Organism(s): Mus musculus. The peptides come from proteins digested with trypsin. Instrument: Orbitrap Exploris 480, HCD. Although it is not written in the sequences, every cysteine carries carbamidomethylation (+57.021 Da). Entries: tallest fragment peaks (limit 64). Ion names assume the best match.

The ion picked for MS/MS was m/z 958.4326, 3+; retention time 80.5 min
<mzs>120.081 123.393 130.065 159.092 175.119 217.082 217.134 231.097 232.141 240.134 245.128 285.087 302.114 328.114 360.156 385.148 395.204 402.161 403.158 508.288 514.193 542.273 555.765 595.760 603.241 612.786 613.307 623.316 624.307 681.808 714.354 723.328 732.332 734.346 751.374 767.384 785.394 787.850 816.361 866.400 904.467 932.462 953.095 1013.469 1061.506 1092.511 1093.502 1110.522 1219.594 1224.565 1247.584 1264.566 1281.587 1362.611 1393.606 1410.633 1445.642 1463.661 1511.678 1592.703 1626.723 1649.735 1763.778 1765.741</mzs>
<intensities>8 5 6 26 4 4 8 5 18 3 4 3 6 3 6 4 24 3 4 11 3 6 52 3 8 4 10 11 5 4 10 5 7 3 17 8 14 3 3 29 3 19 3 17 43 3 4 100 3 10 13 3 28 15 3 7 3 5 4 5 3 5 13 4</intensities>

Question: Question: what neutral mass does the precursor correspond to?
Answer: Mass (neutral) 2872.276 Da, computed as (m/z − 1.00728) × 3.

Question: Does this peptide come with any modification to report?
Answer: None.

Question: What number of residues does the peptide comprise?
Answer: 25 amino acid residues.

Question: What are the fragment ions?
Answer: [(120.081, "immonium F"), (159.092, "immonium W"), (175.119, "y1+"), (217.082, "int(DT)"), (217.134, "int(PF-CO)"), (231.097, "int(TE)"), (232.141, "y2+"), (240.134, "b3-H2O+"), (245.128, "int(PF)"), (302.114, "int(WD)"), (360.156, "int(PFD)"), (395.204, "y3+"), (402.161, "int(TEGN)"), (508.288, "y4+"), (542.273, "b5+"), (555.765, "y9++"), (603.241, "int(PFDQD)"), (612.786, "y10++"), (613.307, "b6+"), (623.316, "y5+"), (681.808, "b12++"), (714.354, "b7+"), (723.328, "b13-H2O++"), (732.332, "b13++"), (734.346, "y6-NH3+"), (751.374, "y6+"), (767.384, "b8-H2O+"), (785.394, "b8+"), (787.850, "b14-H2O++"), (816.361, "b15-H2O++"), (866.400, "y7+"), (904.467, "a9+"), (932.462, "b9+"), (1013.469, "y8+"), (1061.506, "b10+"), (1092.511, "y9-H2O+"), (1093.502, "y9-NH3+"), (1110.522, "y9+"), (1219.594, "a11+"), (1224.565, "y10+"), (1247.584, "b11+"), (1264.566, "y11-NH3+"), (1281.587, "y11+"), (1362.611, "b12+"), (1393.606, "y12-NH3+"), (1410.633, "y12+"), (1445.642, "b13-H2O+"), (1463.661, "b13+"), (1511.678, "y13+"), (1592.703, "b14+"), (1649.735, "b15+"), (1763.778, "b16+")]

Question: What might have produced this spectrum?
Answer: {"ASVFHATAFEWDTEGNPFDQDIYGR": "99%"}

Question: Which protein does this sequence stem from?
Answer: Serpin H1 (Serpinh1, P19324), residues 348 to 372.

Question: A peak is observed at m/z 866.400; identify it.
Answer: At m/z 866.400 the ion is y7+, which denotes the last 7 residues (DQDIYGR), charge 1+.

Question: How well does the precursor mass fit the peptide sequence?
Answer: The computed m/z is 958.4316; the error is therefore +1.1 ppm.

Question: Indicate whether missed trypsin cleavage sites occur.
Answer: No missed sites.